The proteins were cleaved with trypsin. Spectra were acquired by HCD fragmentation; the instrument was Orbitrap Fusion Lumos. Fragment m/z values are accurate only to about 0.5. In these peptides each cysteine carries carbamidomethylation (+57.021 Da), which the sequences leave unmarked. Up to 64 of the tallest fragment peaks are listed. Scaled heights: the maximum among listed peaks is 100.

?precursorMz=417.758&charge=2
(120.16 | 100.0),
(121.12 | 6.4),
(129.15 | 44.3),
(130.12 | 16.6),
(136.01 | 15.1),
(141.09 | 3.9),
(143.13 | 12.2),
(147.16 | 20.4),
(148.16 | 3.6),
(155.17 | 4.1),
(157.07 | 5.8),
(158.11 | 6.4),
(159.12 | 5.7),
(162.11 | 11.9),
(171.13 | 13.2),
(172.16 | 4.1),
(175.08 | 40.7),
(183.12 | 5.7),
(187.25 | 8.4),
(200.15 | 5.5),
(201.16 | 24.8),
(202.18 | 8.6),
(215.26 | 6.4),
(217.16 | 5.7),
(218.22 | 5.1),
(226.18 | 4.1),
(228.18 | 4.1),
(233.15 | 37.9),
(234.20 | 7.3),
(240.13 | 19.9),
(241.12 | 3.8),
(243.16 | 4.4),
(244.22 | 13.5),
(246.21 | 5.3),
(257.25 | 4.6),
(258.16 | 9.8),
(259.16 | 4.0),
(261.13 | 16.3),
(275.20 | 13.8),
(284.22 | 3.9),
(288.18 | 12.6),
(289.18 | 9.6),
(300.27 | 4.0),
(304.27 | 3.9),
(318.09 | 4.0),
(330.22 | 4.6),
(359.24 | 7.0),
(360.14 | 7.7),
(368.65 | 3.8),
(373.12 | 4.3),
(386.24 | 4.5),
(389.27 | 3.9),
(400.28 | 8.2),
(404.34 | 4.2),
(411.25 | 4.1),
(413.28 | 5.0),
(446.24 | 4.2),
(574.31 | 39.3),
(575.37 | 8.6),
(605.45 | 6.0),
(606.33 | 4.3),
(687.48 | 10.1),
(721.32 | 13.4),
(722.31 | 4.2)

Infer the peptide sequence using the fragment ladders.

Precursor m/z = 417.758, charge = 2+, neutral mass = 833.501 Da.

y-ion ladder, read starting at the C-terminus, from H2O plus a proton (19.018):
y1 147.16: +128.14 = K/Q
y2 275.20: +128.04 = K/Q
y3 404.34: +129.14 = E
y5 574.31: +169.97 = perhaps A + V, or G + L/I (order unknown)
y6 687.48: +113.17 = L/I
Last y ion to whole peptide (MH+): 147.03 = F

For the b series, read from the N-terminus and start from a proton (1.007):
b2 261.13: +260.12 = perhaps E + M, or F + L/I, or L/I + M(+15.99), or P + Y (order unknown)
b3 318.09: +56.96 = G

The complement of y 404.34 lies 113.09 from b 318.09: L/I

The peptide FLGLEKK is the match, with a theoretical mass of 833.501 Da. The mass differences alone cannot distinguish L from I or K from Q.

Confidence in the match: 0.99
Labelled peaks:
- y1-H2O, 129.15
- y5, 574.31
- a2, 233.15
- y1, 147.16
- b2, 261.13
- y2, 275.20
- y5 2+, 288.18
- y6, 687.48
- y2-NH3, 258.16
- y5 iso1, 575.37
- b4-H2O, 413.28
- y2-H2O, 257.25
- y3-H2O, 386.24
- b2-H2O, 243.16
- y3, 404.34
- b3, 318.09